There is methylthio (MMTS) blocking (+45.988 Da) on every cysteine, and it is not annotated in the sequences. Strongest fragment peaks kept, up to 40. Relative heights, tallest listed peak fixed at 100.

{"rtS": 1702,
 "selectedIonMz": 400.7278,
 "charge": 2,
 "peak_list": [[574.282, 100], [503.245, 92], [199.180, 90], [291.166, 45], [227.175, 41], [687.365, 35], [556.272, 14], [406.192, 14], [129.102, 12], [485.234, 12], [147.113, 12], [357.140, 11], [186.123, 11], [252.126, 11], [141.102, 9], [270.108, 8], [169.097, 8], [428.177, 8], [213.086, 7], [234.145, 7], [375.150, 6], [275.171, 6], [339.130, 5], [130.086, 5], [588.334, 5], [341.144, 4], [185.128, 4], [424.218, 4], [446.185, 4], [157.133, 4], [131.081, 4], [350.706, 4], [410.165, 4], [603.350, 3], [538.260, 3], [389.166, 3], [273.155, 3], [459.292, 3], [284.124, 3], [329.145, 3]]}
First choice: ILAPDGSK (prob. 0.99)
PTMs: none
Chemical formula: C35H61N9O12
Calculated mass: 799.4440 Da
Cleavages seen: 7 of 7
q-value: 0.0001
Observed mass: 799.441 Da
Order taken from the database: none
Ion assignments: [(129.102, "y(1)-H2O"), (130.086, "y(1)-NH3"), (141.102, "int. AP-CO"), (147.113, "y(1)"), (157.133, "int. LA-CO"), (169.097, "int. AP"), (185.128, "int. LA"), (199.180, "a(2)"), (213.086, "int. PD"), (227.175, "b(2)"), (234.145, "y(2)"), (252.126, "y(5)++"), (270.108, "int. PDG"), (273.155, "y(3)-H2O"), (284.124, "int. APD"), (291.166, "y(3)"), (341.144, "int. APDG"), (357.140, "int. PDGS"), (389.166, "y(4)-NH3"), (406.192, "y(4)"), (485.234, "y(5)-H2O"), (503.245, "y(5)"), (556.272, "y(6)-H2O"), (574.282, "y(6)"), (687.365, "y(7)")]

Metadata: The sample analysed here came from Marchantia polymorpha. The digest was prepared with trypsin. These are HCD spectra acquired on Orbitrap Exploris 480.